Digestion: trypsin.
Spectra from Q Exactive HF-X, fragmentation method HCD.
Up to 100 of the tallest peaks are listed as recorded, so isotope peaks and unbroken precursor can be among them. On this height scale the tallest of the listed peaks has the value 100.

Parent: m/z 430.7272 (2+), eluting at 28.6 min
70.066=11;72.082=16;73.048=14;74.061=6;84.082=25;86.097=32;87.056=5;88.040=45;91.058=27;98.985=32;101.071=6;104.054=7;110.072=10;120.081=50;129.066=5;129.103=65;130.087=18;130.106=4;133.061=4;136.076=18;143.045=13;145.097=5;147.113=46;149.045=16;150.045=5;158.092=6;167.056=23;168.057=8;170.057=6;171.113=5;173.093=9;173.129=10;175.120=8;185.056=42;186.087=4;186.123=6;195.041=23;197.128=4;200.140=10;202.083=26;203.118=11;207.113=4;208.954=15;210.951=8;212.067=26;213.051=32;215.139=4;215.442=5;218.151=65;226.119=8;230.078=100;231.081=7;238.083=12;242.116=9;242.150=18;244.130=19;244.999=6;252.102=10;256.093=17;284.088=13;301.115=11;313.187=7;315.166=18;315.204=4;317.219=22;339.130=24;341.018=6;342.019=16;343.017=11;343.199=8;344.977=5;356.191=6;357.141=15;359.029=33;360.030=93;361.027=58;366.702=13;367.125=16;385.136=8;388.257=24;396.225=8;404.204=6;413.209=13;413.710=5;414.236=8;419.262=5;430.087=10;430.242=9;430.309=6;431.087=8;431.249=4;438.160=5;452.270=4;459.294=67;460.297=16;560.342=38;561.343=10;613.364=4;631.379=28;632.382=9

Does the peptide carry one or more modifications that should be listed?
No, there is none to report.

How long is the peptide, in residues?
Length: 9 residues.

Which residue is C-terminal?
The residue is lysine (K).

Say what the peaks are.
147.11 = y1 | 218.15 = y2 | 317.22 = y3 | 388.26 = y4 | 459.29 = y5 | 560.34 = y6 | 631.38 = y7 | 230.08 = b2 | 301.12 = b3 | 129.10 = y1-18 | 130.09 = y1-17 | 200.14 = y2-18 | 613.36 = y7-18 | 212.07 = b2-18 | 213.05 = b2-17 | 284.09 = b3-17 | 385.14 = b4-17 | 88.04 = a1 | 202.08 = a2 | 226.12 = ATA-18 internal | 242.15 = AAV internal | 244.13 = ATA internal | 313.19 = AAVA internal | 315.17 = ATAA internal | 343.20 = TAAV internal | 72.08 = imm. V | 74.06 = imm. T | 84.08 = imm. K-17 | 87.06 = imm. N | 130.11 = y1-18 13C | 231.08 = b2 13C | 460.30 = y5 13C | 561.34 = y6 13C | 632.38 = y7 13C

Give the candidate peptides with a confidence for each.
DNATAAVAK
Assignment confidence: confident